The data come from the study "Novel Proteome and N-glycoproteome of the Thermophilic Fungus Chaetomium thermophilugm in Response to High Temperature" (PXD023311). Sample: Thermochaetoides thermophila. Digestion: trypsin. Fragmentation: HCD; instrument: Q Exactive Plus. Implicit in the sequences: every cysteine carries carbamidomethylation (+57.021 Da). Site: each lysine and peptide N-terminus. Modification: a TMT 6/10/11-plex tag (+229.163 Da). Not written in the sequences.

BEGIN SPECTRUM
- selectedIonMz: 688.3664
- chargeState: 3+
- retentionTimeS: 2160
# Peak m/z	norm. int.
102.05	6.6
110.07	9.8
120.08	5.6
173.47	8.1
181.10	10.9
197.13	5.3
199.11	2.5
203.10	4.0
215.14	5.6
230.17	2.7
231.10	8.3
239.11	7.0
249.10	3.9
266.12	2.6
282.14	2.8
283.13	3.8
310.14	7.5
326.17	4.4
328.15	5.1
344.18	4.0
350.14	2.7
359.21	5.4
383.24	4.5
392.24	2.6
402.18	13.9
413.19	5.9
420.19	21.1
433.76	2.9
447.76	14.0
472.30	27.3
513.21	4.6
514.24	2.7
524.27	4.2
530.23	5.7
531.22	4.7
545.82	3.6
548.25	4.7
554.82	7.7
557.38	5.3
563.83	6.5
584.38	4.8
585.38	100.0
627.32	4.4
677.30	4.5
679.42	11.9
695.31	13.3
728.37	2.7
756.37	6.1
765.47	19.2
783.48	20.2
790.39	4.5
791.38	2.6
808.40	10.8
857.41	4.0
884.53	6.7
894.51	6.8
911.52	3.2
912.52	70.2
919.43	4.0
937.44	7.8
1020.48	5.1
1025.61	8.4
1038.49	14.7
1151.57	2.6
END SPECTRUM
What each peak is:
* 283.13 = y2
* 420.19 = y3
* 548.25 = y4
* 695.31 = y5
* 808.40 = y6
* 937.44 = y7
* 1038.49 = y8
* 1151.57 = y9
* 359.21 = b1
* 472.30 = b2
* 585.38 = b3
* 783.48 = b5
* 912.52 = b6
* 1025.61 = b7
* 402.18 = y3-18
* 530.23 = y4-18
* 531.22 = y4-17
* 677.30 = y5-18
* 790.39 = y6-18
* 919.43 = y7-18
* 1020.48 = y8-18
* 765.47 = b5-18
* 894.51 = b6-18
* 557.38 = a3
* 884.53 = a6
* 181.10 = internal PT-18
* 197.13 = internal IT-18
* 199.11 = internal PT
* 203.10 = internal TE-28
* 215.14 = internal IT
* 231.10 = internal TE
* 239.11 = internal HT
* 266.12 = internal QH
* 310.14 = internal PTE-18
* 326.17 = internal TEI-18
* 328.15 = internal PTE
* 344.18 = internal TEI
* 413.19 = internal FQH
* 514.24 = internal FQHT
* 102.05 = immonium E
* 110.07 = immonium H
* 120.08 = immonium F
* 230.17 = intact tag
Likeliest peptide: ELLPTEITELFQHTY (confidence 0.99)
Molecular formula: C93[13C]4H148N19[15N]O29; Monoisotopic mass: 2062.0826 Da; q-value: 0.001; Protein: 2-isopropylmalate synthase (CTHT_0012270, G0S142); Location: 431-445; Cleavage: one end was not made by the enzyme; Order not shown by the fragments: P4-T5, T14-Y15